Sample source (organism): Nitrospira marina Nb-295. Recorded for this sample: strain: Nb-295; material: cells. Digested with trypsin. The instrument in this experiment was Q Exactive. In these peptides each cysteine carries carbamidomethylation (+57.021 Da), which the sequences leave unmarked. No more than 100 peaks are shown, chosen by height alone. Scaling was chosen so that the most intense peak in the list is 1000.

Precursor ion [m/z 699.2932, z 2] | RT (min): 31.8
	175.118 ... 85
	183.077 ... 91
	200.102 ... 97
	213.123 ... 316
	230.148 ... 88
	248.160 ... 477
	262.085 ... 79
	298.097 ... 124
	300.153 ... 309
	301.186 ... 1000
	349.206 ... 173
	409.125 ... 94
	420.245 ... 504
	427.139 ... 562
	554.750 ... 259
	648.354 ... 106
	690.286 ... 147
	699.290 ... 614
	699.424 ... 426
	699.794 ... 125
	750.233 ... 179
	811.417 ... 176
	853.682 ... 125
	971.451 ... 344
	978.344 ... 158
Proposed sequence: unidentified
Neutral mass: 1396.572 Da